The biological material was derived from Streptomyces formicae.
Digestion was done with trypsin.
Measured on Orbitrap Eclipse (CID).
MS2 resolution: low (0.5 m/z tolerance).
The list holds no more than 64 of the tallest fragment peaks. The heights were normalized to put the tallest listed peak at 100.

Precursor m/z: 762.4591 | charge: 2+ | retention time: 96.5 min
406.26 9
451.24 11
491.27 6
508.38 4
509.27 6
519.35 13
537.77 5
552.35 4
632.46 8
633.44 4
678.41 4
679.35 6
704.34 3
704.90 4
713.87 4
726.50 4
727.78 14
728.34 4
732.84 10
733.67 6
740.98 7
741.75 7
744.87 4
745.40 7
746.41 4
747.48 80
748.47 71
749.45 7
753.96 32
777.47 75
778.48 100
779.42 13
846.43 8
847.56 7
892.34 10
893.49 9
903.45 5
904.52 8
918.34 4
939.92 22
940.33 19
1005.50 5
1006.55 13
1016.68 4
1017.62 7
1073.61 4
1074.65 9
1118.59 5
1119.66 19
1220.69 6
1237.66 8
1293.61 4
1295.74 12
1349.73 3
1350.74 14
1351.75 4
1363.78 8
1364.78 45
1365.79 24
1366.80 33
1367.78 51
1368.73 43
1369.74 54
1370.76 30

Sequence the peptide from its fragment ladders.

The precursor at m/z 762.4591, charge 2+, has a neutral mass of 1522.904 Da.

y series, C-terminal end first, starting from the mass of water plus a proton (19.018):
y(n) 451.24: +432.22 = tentatively K(+304.21)
y(n) 508.38: +57.14 = G
y(n) 678.41: +170.03 = a gap that may be A + V, or G + L/I (this step gives no order)
y(n) 777.47: +99.06 = V
y(n) 892.34: +114.87 = D
y(n) 1005.50: +113.16 = L/I
y(n) 1118.59: +113.09 = L/I
Interval from the last y ion to the full peptide (MH+): 405.32 = T with the terminal +304.21

b fragments, read from the N-terminus, starting with one proton (1.007):
b1 406.26: +405.25 = T with the terminal +304.21
b2 519.35: +113.09 = L/I
b3 632.46: +113.11 = L/I
b4 747.48: +115.02 = D
b5 846.43: +98.95 = V
b6 903.45: +57.02 = G
b7 1016.68: +113.23 = L/I
b8 1073.61: +56.93 = G
b10 1349.73: +276.12 = a gap that may be E + F, or E + M(+15.99), or L/I + Y (this step gives no order)
What remains between the final b ion and the whole peptide (MH+, less water)? 156.17 = R

Sequence with mass gaps: [TMTpro]-TLLDVGLG[276.12]R. I and L are not distinguished.

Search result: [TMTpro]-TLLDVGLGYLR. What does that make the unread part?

276.12 = YL (calculated 276.147)
Peptide mass: 1522.904 Da (calculated).

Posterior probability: 0.99
Peak assignments: 406.26 = b(1)+ | 451.24 = y(3)+ | 508.38 = y(4)+ | 519.35 = b(2)+ | 632.46 = b(3)+ | 633.44 = b(3)+ iso1 | 678.41 = y(6)+ | 747.48 = b(4)+ | 777.47 = y(7)+ | 846.43 = b(5)+ | 892.34 = y(8)+ | 903.45 = b(6)+ | 1005.50 = y(9)+ | 1016.68 = b(7)+ | 1073.61 = b(8)+ | 1118.59 = y(10)+ | 1349.73 = b(10)+